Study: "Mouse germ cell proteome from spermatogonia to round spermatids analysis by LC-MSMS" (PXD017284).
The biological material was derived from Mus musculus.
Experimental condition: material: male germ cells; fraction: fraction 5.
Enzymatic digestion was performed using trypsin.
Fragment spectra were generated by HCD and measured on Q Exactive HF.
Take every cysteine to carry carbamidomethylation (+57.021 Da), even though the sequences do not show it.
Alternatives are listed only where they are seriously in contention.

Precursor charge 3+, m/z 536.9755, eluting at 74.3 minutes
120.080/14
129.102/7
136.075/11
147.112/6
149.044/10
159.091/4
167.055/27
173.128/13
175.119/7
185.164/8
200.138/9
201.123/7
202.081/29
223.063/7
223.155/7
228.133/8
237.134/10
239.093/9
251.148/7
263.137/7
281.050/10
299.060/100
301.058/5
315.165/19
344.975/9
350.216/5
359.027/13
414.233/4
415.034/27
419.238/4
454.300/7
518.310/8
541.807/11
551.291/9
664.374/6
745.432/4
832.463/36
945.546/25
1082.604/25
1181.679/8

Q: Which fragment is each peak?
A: immonium F = 120.080, a2 = 173.128, b2 = 201.123, y2 = 263.137, b3 = 315.165, int. IVH = 350.216, int. SNIV = 414.233, y3 = 419.238, y4 = 518.310, y9++ = 541.807, b6 = 664.374, y6 = 745.432, y7 = 832.463, y8 = 945.546, y9 = 1082.604, y10 = 1181.679

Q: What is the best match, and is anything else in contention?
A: ISNIVHISNLVRPF
Match confidence: near certain